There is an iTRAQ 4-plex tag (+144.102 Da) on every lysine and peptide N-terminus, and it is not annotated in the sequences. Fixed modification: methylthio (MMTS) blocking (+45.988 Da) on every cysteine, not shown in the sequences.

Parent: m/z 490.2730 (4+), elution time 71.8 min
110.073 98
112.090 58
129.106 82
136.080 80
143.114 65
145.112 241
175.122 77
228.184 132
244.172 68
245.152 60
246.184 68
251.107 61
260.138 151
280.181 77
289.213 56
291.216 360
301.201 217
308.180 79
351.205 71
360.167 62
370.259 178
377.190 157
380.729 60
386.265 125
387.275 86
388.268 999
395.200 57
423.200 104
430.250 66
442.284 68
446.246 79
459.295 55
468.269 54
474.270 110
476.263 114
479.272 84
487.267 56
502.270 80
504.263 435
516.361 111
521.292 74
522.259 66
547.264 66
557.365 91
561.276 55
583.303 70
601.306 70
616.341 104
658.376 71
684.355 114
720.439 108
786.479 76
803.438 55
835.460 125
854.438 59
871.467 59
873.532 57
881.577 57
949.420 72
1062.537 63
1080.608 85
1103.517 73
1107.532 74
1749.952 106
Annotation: 291.22: y1; 388.27: y2; 387.28: y4²⁺; 1080.61: y7; 521.29: b3; 504.26: b3-NH3; 474.27: precursor-CH4SO⁴⁺
First choice: YGRPM(ox)LGCTIKPK - 90%
PTMs: oxidation on M5

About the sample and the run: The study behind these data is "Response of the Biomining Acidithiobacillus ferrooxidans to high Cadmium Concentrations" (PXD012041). Organism(s): Acidithiobacillus ferrooxidans ATCC 53993. The study asks how the biomining acidophile Acidithiobacillus ferrooxidans ATCC 53993 copes with high cadmium concentrations. Cells grown without cadmium, cells adapted to 100 mM CdSO4 and cells given a 60 min shock in 75 mM CdSO4 were compared by iTRAQ 4-plex quantitative proteomics. The three labelled samples were pooled into one mix, which was injected three times as technical replicates. Enzyme: trypsin. Analysis was carried out on TripleTOF 5600.